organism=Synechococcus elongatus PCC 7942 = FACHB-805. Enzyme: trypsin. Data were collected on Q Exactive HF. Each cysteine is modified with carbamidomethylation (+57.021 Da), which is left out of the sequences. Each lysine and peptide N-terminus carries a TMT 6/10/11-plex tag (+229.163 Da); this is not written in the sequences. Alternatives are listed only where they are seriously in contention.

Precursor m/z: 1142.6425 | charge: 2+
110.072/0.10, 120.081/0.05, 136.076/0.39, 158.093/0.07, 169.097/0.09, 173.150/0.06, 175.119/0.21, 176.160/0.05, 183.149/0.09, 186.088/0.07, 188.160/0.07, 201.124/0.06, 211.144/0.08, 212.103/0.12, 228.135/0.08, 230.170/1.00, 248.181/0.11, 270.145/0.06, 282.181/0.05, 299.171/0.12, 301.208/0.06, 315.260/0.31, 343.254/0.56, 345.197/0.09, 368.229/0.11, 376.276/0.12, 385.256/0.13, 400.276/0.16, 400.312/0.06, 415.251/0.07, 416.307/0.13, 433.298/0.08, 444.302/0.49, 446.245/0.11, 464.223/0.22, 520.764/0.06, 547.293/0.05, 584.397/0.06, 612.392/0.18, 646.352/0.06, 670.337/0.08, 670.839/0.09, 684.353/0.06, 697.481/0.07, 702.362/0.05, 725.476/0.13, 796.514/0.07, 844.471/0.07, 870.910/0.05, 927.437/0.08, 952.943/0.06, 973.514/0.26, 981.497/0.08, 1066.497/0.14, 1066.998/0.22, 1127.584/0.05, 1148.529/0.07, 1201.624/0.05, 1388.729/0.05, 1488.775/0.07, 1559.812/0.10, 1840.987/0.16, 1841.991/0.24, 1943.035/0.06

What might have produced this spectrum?
LTPAIATSVIDETMQVPLR - 0.98

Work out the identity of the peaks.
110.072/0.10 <none>, 120.081/0.05 <none>, 136.076/0.39 <none>, 158.093/0.07 <y1-NH3>, 169.097/0.09 <none>, 173.150/0.06 <none>, 175.119/0.21 <y1>, 176.160/0.05 <none>, 183.149/0.09 <none>, 186.088/0.07 <none>, 188.160/0.07 <none>, 201.124/0.06 <none>, 211.144/0.08 <none>, 212.103/0.12 <none>, 228.135/0.08 <none>, 230.170/1.00 <whole tag>, 248.181/0.11 <none>, 270.145/0.06 <int. TPA>, 282.181/0.05 <int. PAI>, 299.171/0.12 <none>, 301.208/0.06 <none>, 315.260/0.31 <a1>, 343.254/0.56 <b1>, 345.197/0.09 <none>, 368.229/0.11 <y3-NH3>, 376.276/0.12 <none>, 385.256/0.13 <y3>, 400.276/0.16 <none>, 400.312/0.06 <none>, 415.251/0.07 <none>, 416.307/0.13 <a2>, 433.298/0.08 <none>, 444.302/0.49 <b2>, 446.245/0.11 <none>, 464.223/0.22 <none>, 520.764/0.06 <none>, 547.293/0.05 <none>, 584.397/0.06 <a4>, 612.392/0.18 <b4>, 646.352/0.06 <none>, 670.337/0.08 <none>, 670.839/0.09 <none>, 684.353/0.06 <none>, 697.481/0.07 <a5>, 702.362/0.05 <none>, 725.476/0.13 <b5>, 796.514/0.07 <b6>, 844.471/0.07 <y7>, 870.910/0.05 <none>, 927.437/0.08 <none>, 952.943/0.06 <none>, 973.514/0.26 <y8>, 981.497/0.08 <none>, 1066.497/0.14 <none>, 1066.998/0.22 <none>, 1127.584/0.05 <none>, 1148.529/0.07 <none>, 1201.624/0.05 <y10>, 1388.729/0.05 <none>, 1488.775/0.07 <y13>, 1559.812/0.10 <y14>, 1840.987/0.16 <y17>, 1841.991/0.24 <y17 13C>, 1943.035/0.06 <none>

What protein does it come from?
TPM domain-containing protein (Synpcc7942_1329, Q31NL0), residues 112 to 130; the same sequence is also encoded elsewhere (other genes: 1).

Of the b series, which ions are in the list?
b1, b2, b4, b5 and b6.

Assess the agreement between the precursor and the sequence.
Taking 1142.6428 as the calculated m/z, the error equals -0.3 ppm.